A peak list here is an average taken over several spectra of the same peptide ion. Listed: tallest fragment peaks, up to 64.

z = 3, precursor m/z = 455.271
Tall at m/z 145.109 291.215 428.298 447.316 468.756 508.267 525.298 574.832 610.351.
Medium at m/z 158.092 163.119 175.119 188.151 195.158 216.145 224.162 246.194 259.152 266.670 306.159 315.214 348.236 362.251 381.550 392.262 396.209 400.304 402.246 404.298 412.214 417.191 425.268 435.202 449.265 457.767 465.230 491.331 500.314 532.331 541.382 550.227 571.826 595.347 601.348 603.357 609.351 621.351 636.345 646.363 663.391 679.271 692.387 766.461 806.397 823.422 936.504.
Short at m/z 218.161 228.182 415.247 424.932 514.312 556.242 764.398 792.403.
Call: (itraq4)-AVIIC(cam)SEK(itraq4)R
Match confidence: 0.99
Chemical formula: C53[13C]6H106N16[15N]2O16S | Matched intensity: 50% | Residues whose order the peaks leave open: S6-E7
What each peak is: 145.11 [cleaved tag] | 158.09 [y1-NH3] | 175.12 [y1] | 188.15 [a1] | 216.15 [b1] | 224.16 [y2 2+] | 315.21 [b2] | 400.30 [a3] | 402.25 [int EK(itraq4)] | 412.21 [y5 2+] | 428.30 [b3] | 447.32 [y2] | 449.27 [p-H2O 3+] | 468.76 [y6 2+] | 525.30 [y7 2+] | 541.38 [b4] | 574.83 [y8 2+] | 595.35 [b8 2+] | 646.36 [y4-NH3] | 663.39 [y4] | 806.40 [y5-NH3] | 823.42 [y5] | 936.50 [y6]

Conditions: The material is from Plasmodium falciparum. MS2 fragmentation method: HCD.